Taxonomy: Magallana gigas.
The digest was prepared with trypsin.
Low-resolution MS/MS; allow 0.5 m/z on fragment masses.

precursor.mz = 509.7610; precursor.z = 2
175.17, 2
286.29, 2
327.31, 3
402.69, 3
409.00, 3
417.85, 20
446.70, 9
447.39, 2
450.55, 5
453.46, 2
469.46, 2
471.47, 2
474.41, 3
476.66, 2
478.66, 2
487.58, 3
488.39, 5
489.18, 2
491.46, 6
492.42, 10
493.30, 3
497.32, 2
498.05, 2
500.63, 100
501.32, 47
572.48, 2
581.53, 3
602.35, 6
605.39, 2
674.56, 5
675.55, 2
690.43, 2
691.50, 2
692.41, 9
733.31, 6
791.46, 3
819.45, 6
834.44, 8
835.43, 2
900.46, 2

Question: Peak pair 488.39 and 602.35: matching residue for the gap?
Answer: With a residue mass of 114.04, asparagine (N) matches the gap of 113.96.

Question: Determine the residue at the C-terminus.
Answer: Residue: arginine (R).

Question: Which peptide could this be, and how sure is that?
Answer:
1. ALTMNNQAR | 90%

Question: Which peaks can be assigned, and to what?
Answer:
* 175.17 = y_1
* 286.29 = b_3
* 417.85 = y_7^2
* 474.41 = y_8^2
* 488.39 = y_4
* 500.63 = parent-H2O^2
* 602.35 = y_5
* 733.31 = y_6
* 834.44 = y_7
* 835.43 = y_7+i